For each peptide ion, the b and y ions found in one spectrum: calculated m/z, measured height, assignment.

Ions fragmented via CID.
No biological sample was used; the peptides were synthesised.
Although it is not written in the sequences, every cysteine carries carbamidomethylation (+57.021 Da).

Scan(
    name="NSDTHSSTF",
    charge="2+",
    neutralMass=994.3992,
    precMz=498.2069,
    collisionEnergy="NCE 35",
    data=[(166.09,563,"y1"),(202.08,293,"b2"),(267.13,390,"y2"),(317.11,60,"b3"),(321.63,3,"b6^2"),(340.16,6,"y6^2"),(354.17,24,"y3"),(365.14,18,"b7^2"),(397.67,128,"y7^2"),(415.67,222,"b8^2"),(418.16,35,"b4"),(441.19,273,"y8^2"),(441.20,273,"y4"),(555.22,87,"b5"),(578.26,50,"y5"),(642.25,53,"b6"),(679.30,207,"y6"),(729.28,403,"b7"),(794.33,809,"y7"),(830.33,999,"b8"),(881.36,87,"y8")]
)

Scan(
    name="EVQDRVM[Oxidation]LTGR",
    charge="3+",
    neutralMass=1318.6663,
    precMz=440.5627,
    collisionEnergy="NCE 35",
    data=[(167.10,4,"y3^2"),(175.12,3,"y1"),(223.64,17,"y4^2"),(229.12,23,"b2"),(232.14,35,"y2"),(297.16,147,"y5^2"),(314.66,3,"b5^2"),(333.19,113,"y3"),(346.69,104,"y6^2"),(357.18,6,"b3"),(424.74,187,"y7^2"),(446.27,217,"y4"),(472.20,2,"b4"),(482.26,999,"y8^2"),(494.25,4,"b8^2"),(544.77,3,"b9^2"),(546.28,244,"y9^2"),(573.28,4,"b10^2"),(593.31,256,"y5"),(595.82,1,"y10^2"),(628.30,2,"b5"),(692.38,52,"y6"),(727.37,2,"b6")]
)

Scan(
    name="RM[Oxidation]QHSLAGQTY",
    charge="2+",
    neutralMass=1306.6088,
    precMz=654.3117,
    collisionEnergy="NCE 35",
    data=[(283.13,118,"y2"),(304.14,20,"b2"),(328.65,38,"b5^2"),(385.19,64,"b6^2"),(411.19,38,"y3"),(420.71,164,"b7^2"),(432.20,53,"b3"),(449.22,73,"b8^2"),(468.21,11,"y4"),(513.25,999,"b9^2"),(539.25,76,"y5"),(563.77,668,"b10^2"),(569.26,223,"b4"),(576.26,3,"y10^2"),(656.29,2,"b5"),(739.36,65,"y7"),(769.38,347,"b6"),(840.41,377,"b7"),(876.42,51,"y8"),(897.44,117,"b8"),(1004.48,9,"y9"),(1025.49,97,"b9"),(1126.54,2,"b10"),(1151.52,1,"y10")]
)

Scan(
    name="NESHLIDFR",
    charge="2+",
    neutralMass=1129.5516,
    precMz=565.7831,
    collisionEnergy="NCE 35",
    data=[(175.12,15,"y1"),(234.60,1,"b4^2"),(244.09,33,"b2"),(275.65,1,"y4^2"),(291.14,1,"b5^2"),(322.19,999,"y2"),(331.12,10,"b3"),(332.19,2,"y5^2"),(347.68,1,"b6^2"),(400.72,47,"y6^2"),(405.19,3,"b7^2"),(437.21,71,"y3"),(444.24,168,"y7^2"),(468.18,45,"b4"),(478.73,2,"b8^2"),(508.76,27,"y8^2"),(550.30,113,"y4"),(581.27,103,"b5"),(663.38,140,"y5"),(694.35,78,"b6"),(800.44,98,"y6"),(809.38,834,"b7"),(887.47,124,"y7"),(956.45,11,"b8"),(1016.52,2,"y8")]
)

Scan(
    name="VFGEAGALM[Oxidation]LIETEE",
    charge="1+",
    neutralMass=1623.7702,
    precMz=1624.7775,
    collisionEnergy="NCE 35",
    data=[(507.19,6,"y4"),(561.27,12,"b6"),(620.28,5,"y5"),(632.30,21,"b7"),(733.36,35,"y6"),(745.39,97,"b8"),(880.40,98,"y7"),(892.42,182,"b9"),(993.48,80,"y8"),(1005.51,553,"b10"),(1064.52,12,"y9"),(1118.59,999,"b11"),(1121.54,66,"y10"),(1192.58,126,"y11"),(1247.63,574,"b12"),(1321.62,7,"y12"),(1348.68,317,"b13"),(1378.64,267,"y13"),(1477.72,715,"b14"),(1525.71,23,"y14")]
)